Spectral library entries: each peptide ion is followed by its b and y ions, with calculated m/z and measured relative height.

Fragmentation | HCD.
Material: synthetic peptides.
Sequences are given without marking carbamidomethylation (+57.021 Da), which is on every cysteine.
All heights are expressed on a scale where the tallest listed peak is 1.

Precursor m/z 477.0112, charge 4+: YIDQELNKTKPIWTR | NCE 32
175.119 : 0.221 = y1
276.167 : 0.084 = y2
277.155 : 0.095 = b2
336.695 : 0.421 = y5++
392.182 : 0.042 = b3
451.266 : 0.032 = y7++
462.246 : 0.421 = y3
505.288 : 0.032 = y12+++
515.314 : 0.105 = y8++
543.630 : 0.505 = y13+++
543.959 : 0.253 = b13+++
572.335 : 0.189 = y9++
575.330 : 0.168 = y4
581.325 : 0.189 = y14+++
628.877 : 0.253 = y10++
672.383 : 1.000 = y5
693.399 : 0.474 = y11++
757.428 : 0.116 = y12++
800.478 : 0.168 = y6
814.941 : 0.337 = y13++
815.435 : 0.295 = b13++
901.525 : 0.168 = y7

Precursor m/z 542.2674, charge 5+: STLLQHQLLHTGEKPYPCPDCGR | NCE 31
175.119 : 0.050 = y1
189.087 : 0.310 = b2
232.140 : 0.040 = y2
302.629 : 0.220 = y5++
382.644 : 0.020 = y6++
392.171 : 0.370 = y3
431.171 : 0.300 = y7++
507.198 : 0.110 = y4
543.314 : 0.160 = b5
558.577 : 0.030 = y14+++
561.229 : 0.020 = y9++
586.333 : 0.050 = b10++
604.251 : 1.000 = y5
625.276 : 0.040 = y10++
676.652 : 0.040 = y17+++
718.308 : 0.070 = y12++
722.339 : 0.170 = y18+++
729.889 : 0.020 = b13++
764.281 : 0.100 = y6
765.025 : 0.030 = y19+++
768.832 : 0.120 = y13++
802.720 : 0.050 = y20+++
837.362 : 0.090 = y14++
861.334 : 0.380 = y7
893.904 : 0.030 = y15++
950.446 : 0.030 = y16++
1121.450 : 0.120 = y9
1435.609 : 0.020 = y12

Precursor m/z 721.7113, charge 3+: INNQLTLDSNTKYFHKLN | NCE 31
133.061 : 0.170 = y1
228.134 : 1.000 = b2
246.145 : 0.190 = y2
342.177 : 0.330 = b3
374.240 : 0.500 = y3
470.236 : 0.320 = b4
475.266 : 0.030 = y7++
511.299 : 0.280 = y4
525.790 : 0.030 = y8++
582.812 : 0.030 = y9++
583.320 : 0.100 = b5
626.328 : 0.230 = y10++
658.367 : 0.150 = y5
683.841 : 0.240 = y11++
740.383 : 0.240 = y12++
790.907 : 0.660 = y13++
821.430 : 0.150 = y6
847.449 : 0.470 = y14++
895.447 : 0.040 = b15++
911.478 : 0.100 = y15++
912.479 : 0.050 = b8
949.525 : 0.060 = y7
959.495 : 0.060 = b16++
968.500 : 0.240 = y16++
1025.521 : 0.130 = y17++
1050.573 : 0.040 = y8
1164.616 : 0.030 = y9
1251.648 : 0.080 = y10
1366.675 : 0.090 = y11
1479.759 : 0.040 = y12
1580.807 : 0.040 = y13
1693.891 : 0.010 = y14

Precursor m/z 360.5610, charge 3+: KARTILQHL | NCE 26
132.102 : 0.150 = y1
255.655 : 0.010 = y4++
269.161 : 0.270 = y2
342.232 : 0.080 = b6++
397.219 : 0.030 = y3
406.261 : 0.070 = b7++
440.772 : 0.050 = y7++
474.791 : 0.110 = b8++
476.290 : 1.000 = y8++
510.303 : 0.120 = y4
570.372 : 0.020 = b5
623.388 : 0.020 = y5
724.435 : 0.010 = y6
811.515 : 0.090 = b7

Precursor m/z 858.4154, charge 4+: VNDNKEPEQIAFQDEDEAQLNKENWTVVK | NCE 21
214.119 : 0.143 = b2
246.181 : 0.026 = y2
329.146 : 0.039 = b3
443.188 : 0.013 = b4
463.714 : 0.052 = b8++
527.744 : 0.506 = b9++
571.283 : 0.052 = b5
584.286 : 0.506 = b10++
619.804 : 0.559 = b11++
682.664 : 0.091 = y17+++
693.338 : 0.143 = b12++
700.326 : 0.156 = b6
715.394 : 0.026 = y12++
731.687 : 0.221 = y18+++
755.366 : 0.104 = y19+++
757.368 : 0.091 = b13++
779.915 : 0.026 = y13++
793.061 : 0.091 = y20+++
814.881 : 0.052 = b14++
835.747 : 0.052 = y21+++
837.428 : 0.052 = y14++
852.733 : 0.026 = b22+++
879.402 : 0.013 = b15++
901.950 : 0.104 = y15++
911.112 : 0.104 = y23+++
926.421 : 0.091 = b8
959.463 : 0.468 = y16++
1023.492 : 0.520 = y17++
1034.839 : 0.039 = y26+++
1054.480 : 0.195 = b9
1073.181 : 0.221 = y27+++
1097.027 : 1.000 = y18++
1111.195 : 0.117 = y28+++
1132.545 : 0.805 = y19++
1167.564 : 0.091 = b10
1189.087 : 0.208 = y20++
1238.601 : 0.091 = b11
1253.116 : 0.039 = y21++
1385.670 : 0.026 = b12

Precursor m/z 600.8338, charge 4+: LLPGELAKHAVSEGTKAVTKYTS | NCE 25
227.175 : 0.140 = b2
526.942 : 0.023 = y15+++
528.290 : 0.012 = y10++
601.344 : 0.105 = b18+++
693.036 : 0.035 = y20+++
721.380 : 0.012 = y14++
725.387 : 1.000 = y21+++

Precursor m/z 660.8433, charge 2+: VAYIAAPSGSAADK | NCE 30
147.113 : 0.020 = y1
171.113 : 0.130 = b2
262.140 : 0.020 = y2
333.177 : 0.040 = y3
334.176 : 0.520 = b3
366.680 : 0.050 = y8++
402.198 : 0.010 = y9++
404.214 : 0.040 = y4
447.260 : 0.070 = b4
491.246 : 0.030 = y5
518.297 : 0.070 = b5
548.267 : 0.060 = y6
589.334 : 0.040 = b6
635.299 : 0.050 = y7
732.352 : 1.000 = y8
803.389 : 0.480 = y9
874.427 : 0.810 = y10
987.511 : 0.190 = y11
988.510 : 0.070 = b11
1150.574 : 0.060 = y12
1221.611 : 0.020 = y13

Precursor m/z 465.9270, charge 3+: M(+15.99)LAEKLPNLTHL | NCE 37
132.102 : 0.120 = y1
261.127 : 0.200 = b2
269.161 : 0.960 = y2
332.164 : 0.110 = b3
347.698 : 0.290 = y6++
370.208 : 0.390 = y3
404.240 : 0.020 = y7++
461.206 : 0.040 = b4
468.287 : 0.040 = y8++
483.293 : 0.180 = y4
532.809 : 0.020 = y9++
564.310 : 0.110 = b10++
568.327 : 0.020 = y10++
589.301 : 0.010 = b5
597.336 : 0.260 = y5
694.388 : 1.000 = y6
702.385 : 0.020 = b6
807.472 : 0.140 = y7
935.567 : 0.050 = y8
1064.610 : 0.010 = y9

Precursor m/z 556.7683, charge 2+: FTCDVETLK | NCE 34
147.113 : 0.270 = y1
249.123 : 0.210 = b2
260.197 : 0.150 = y2
361.245 : 0.300 = y3
432.710 : 0.150 = y7++
483.234 : 0.090 = y8++
490.287 : 0.250 = y4
524.181 : 0.030 = b4
589.356 : 0.350 = y5
704.383 : 0.530 = y6
864.413 : 1.000 = y7
965.461 : 0.450 = y8

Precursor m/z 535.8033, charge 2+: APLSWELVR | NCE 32
169.097 : 0.320 = b2
175.119 : 0.050 = y1
274.187 : 0.030 = y2
282.181 : 0.050 = b3
369.213 : 0.040 = b4
387.271 : 0.090 = y3
500.285 : 0.350 = y8++
516.314 : 0.120 = y4
702.393 : 0.280 = y5
789.425 : 1.000 = y6
902.509 : 0.630 = y7
999.562 : 0.070 = y8

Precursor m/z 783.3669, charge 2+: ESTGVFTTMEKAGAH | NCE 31
156.077 : 0.580 = y1
217.082 : 0.050 = b2
227.114 : 0.060 = y2
284.135 : 0.130 = y3
355.172 : 0.180 = y4
372.179 : 0.020 = y7++
375.151 : 0.230 = b4
473.227 : 0.050 = y9++
474.219 : 0.190 = b5
483.267 : 0.190 = y5
546.761 : 0.170 = y10++
596.295 : 0.080 = y11++
612.310 : 0.160 = y6
624.806 : 0.110 = y12++
675.330 : 0.170 = y13++
718.846 : 0.040 = y14++
743.350 : 0.260 = y7
844.398 : 0.480 = y8
945.446 : 0.640 = y9
1092.514 : 1.000 = y10
1191.583 : 0.090 = y11
1248.604 : 0.090 = y12
1349.652 : 0.020 = y13
1410.657 : 0.060 = b14

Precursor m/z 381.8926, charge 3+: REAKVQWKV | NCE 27
118.086 : 0.441 = y1
243.145 : 0.088 = b4++
246.181 : 0.235 = y2
280.663 : 0.029 = y4++
286.151 : 0.235 = b2
292.679 : 0.353 = b5++
330.197 : 0.088 = y5++
356.709 : 0.059 = b6++
357.188 : 0.471 = b3
429.763 : 0.059 = y7++
432.261 : 0.265 = y3
449.748 : 0.353 = b7++
485.283 : 1.000 = b4
513.796 : 0.912 = b8++
560.319 : 0.235 = y4
584.352 : 0.177 = b5
659.388 : 0.147 = y5
712.410 : 0.412 = b6
898.489 : 0.147 = b7

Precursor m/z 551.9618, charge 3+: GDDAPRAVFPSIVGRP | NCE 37
116.071 : 0.070 = y1
173.056 : 0.150 = b2
214.634 : 0.010 = y4++
271.176 : 0.020 = y5++
272.172 : 0.030 = y2
288.083 : 0.200 = b3
329.193 : 0.420 = y3
342.159 : 0.010 = b7++
359.120 : 0.040 = b4
363.219 : 0.300 = y7++
391.693 : 0.020 = b8++
428.262 : 0.860 = y4
436.753 : 0.020 = y8++
541.346 : 0.500 = y5
599.856 : 0.040 = y11++
612.274 : 0.070 = b6
628.378 : 1.000 = y6
648.383 : 0.270 = y12++
683.311 : 0.210 = b7
683.901 : 0.130 = y13++
725.430 : 0.770 = y7
741.415 : 0.100 = y14++
782.379 : 0.560 = b8
872.499 : 0.060 = y8
929.448 : 0.490 = b9
1042.604 : 0.020 = y10
1113.532 : 0.080 = b11

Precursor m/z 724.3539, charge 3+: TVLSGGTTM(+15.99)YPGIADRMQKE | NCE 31
148.060 : 0.270 = y1
201.123 : 1.000 = b2
276.155 : 0.100 = y2
314.207 : 0.130 = b3
346.181 : 0.070 = y5++
401.239 : 0.040 = b4
439.213 : 0.010 = y7++
524.266 : 0.010 = y9++
572.793 : 0.070 = y10++
654.324 : 0.040 = y11++
691.356 : 0.050 = y5
727.842 : 0.050 = y12++
778.366 : 0.090 = y13++
806.383 : 0.040 = y6
828.890 : 0.040 = y14++
857.400 : 0.070 = y15++
877.420 : 0.150 = y7
884.424 : 0.180 = b17++
885.911 : 0.230 = y16++
929.427 : 0.360 = y17++
948.453 : 0.060 = b18++
985.969 : 0.280 = y18++
990.504 : 0.020 = y8
1144.578 : 0.300 = y10
1307.641 : 0.060 = y11
1454.677 : 0.020 = y12